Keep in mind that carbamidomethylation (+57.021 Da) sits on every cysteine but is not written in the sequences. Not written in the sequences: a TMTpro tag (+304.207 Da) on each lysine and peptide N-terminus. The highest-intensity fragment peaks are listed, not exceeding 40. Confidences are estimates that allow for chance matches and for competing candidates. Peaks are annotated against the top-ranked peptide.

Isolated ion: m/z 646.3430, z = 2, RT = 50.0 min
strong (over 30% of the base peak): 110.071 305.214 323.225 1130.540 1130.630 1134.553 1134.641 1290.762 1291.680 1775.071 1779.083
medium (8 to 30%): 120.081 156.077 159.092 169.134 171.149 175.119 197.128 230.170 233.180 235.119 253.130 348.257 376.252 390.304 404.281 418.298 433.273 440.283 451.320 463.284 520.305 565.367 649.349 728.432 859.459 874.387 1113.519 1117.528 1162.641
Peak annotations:
- imm F, 120.081
- y1, 175.119
- intact tag, 305.214
- a1, 390.304
- b1, 418.298
- b2, 565.367
- b3, 728.432
- y6, 874.387
- precursor, 1291.680
Top hit: IFYQTCR
Assignment confidence: fairly high, 90%
Alternative assignments: none close
Modified residues: only the fixed ones
Elemental formula: C52[13C]7H91N13[15N]2O15S
Monoisotopic mass: 1290.6715 Da
Precursor error: -0.1 ppm
Explained intensity: 16%
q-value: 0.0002
Protein match: Cyclin-G-associated kinase (Gak, P97874)
Residues: 151-157
Organism: Rattus norvegicus

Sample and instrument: The sample material stems from Rattus norvegicus. The sample: material: hippocampus; time: aged (70 weeks old at start); tmt mix: ethanol gavage and water gavage rats; fraction: 16. Digestion was done with trypsin. Recorded on Q Exactive HF.